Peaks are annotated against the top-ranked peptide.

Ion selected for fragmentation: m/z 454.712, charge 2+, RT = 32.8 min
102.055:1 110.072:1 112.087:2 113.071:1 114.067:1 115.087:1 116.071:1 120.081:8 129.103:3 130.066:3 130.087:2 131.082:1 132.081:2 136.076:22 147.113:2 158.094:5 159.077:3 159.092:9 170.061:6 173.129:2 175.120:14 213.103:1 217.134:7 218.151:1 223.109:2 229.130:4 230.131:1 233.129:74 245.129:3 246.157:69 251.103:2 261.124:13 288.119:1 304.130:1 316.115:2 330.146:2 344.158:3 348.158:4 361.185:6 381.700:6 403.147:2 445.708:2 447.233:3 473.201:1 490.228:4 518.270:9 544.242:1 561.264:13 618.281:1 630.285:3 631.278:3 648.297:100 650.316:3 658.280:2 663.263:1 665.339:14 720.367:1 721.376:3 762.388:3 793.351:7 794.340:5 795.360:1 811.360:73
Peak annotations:
  102.055 immonium E
  112.087 immonium R-NH3
  131.082 int. SA-CO
  136.076 immonium Y
  158.094 y1-NH3
  159.077 int. SA
  175.120 y1
  223.109 int. YS-CO
  229.130 y2-NH3
  233.129 a2
  246.157 y2
  251.103 int. YS
  261.124 b2
  288.119 int. SAE
  316.115 int. AED
  330.146 b3-H2O
  344.158 y3-NH3
  348.158 b3
  361.185 y3
  403.147 int. SAED
  445.708 precursor-H2O++
  473.201 y4-NH3
  490.228 y4
  544.242 y5-NH3
  561.264 y5
  630.285 y6-H2O
  648.297 y6
  663.263 b6
  793.351 y7-H2O
  794.340 y7-NH3
  811.360 y7
Sequence: PYSAEDAR
Certainty: very strong, 99%
Modifications: none; Formula: C38H57N11O15; Calculated mass: 907.4036 Da; Share of listed intensity explained: 80%; Cleavages seen: 7 of 7; Observed mass: 907.409 Da; Residues the ladder does not order: none

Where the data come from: Sample origin: Saccharomyces cerevisiae. The study screens AMPylated (and phosphorylated) proteins in yeast mitochondria from wild-type cells and cells lacking the SelO-family AMPylase Fmp40. Percoll-purified mitochondria from both strains were analysed label-free, alongside Trx3-myc pull-downs from both backgrounds. A role for Atp16 serine 29 modification in ATP synthase coupling was then tested with point mutants. Sample details: material: mitochondria; genotype: fmp40 deletion; method: Orbitrap Exploris 480, DDA positive mode. The peptides come from proteins digested with trypsin. Fragmentation was done with HCD.